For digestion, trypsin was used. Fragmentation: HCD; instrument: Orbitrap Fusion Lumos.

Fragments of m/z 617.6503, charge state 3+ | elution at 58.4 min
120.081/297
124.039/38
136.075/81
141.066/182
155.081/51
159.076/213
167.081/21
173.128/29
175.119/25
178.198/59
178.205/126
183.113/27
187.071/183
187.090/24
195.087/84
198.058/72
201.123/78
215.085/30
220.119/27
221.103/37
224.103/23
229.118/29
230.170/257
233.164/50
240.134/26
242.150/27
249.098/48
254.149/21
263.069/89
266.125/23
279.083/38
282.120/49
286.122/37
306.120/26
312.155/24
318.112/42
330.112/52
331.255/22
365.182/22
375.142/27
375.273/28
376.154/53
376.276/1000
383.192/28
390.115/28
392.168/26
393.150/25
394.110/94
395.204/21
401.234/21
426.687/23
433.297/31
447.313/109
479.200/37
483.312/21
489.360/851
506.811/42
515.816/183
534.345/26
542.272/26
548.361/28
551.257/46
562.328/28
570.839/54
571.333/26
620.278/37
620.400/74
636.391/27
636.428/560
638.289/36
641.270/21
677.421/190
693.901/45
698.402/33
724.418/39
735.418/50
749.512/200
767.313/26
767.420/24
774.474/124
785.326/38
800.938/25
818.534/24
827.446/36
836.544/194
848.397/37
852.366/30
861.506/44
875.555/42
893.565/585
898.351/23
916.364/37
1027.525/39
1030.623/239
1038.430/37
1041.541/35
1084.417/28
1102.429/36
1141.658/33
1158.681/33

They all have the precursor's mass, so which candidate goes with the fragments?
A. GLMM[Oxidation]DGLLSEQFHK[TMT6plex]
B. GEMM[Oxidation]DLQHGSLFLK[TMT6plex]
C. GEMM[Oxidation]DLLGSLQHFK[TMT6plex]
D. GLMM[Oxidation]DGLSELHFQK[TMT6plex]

B
Count the b and y ions that match: 1 for A, 15 for B, 7 for C and 1 for D.

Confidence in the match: 0.99
Matched peaks: 376.276 y1; 489.360 y2; 893.565 y6; 636.428 y3; 120.081 imm. F; 230.170 whole tag; 1030.623 y7; 159.076 a2; 749.512 y4; 836.544 y5; 187.071 b2; 515.816 y7^2; 394.110 MM[Oxidation]D internal; 263.069 M[Oxidation]D internal; 195.087 HG internal; 201.123 SL internal; 570.839 y8-H2O^2; 376.154 M[Oxidation]DL internal; 735.418 y11-CH4SO^2; 282.120 HGS internal; 693.901 y10^2; 318.112 b3; 506.811 y7-H2O^2; 875.555 y6-H2O; 279.083 MM[Oxidation] internal; 1038.430 b10-CH4SO; 1102.429 b10; 1141.658 y8-NH3; 1158.681 y8; 173.128 SL-CO internal; 229.118 DL internal; 1084.417 b10-H2O; 183.113 SL-H2O internal; 242.150 LQ internal; 636.391 y9^2; 571.333 y8-NH3^2; 767.420 y11^2; 818.534 y5-H2O; 266.125 QH internal; 395.204 HGSL internal